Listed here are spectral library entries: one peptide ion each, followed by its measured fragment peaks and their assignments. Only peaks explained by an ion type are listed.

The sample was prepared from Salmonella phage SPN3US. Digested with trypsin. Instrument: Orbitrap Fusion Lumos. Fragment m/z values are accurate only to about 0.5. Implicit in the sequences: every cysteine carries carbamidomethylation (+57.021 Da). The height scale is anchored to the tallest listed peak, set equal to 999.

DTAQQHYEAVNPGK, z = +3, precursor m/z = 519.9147
110.2 100 H immonium
129.1 261 y1-H2O
147.1 195 y1
189.1 846 a2
199.1 386 b2-H2O
204.2 120 y2
217.2 383 b2
270.2 213 b3-H2O
301.2 999 y3
398.2 123 y4-NH3 or b4-H2O
415.2 269 y4
507.8 248 y9²⁺
513.8 89 b9-H2O²⁺
571.9 100 y10²⁺
585.3 216 y6
635.9 158 y11²⁺
671.5 853 y12²⁺
714.4 237 y7
877.5 292 y8
Probability: 99%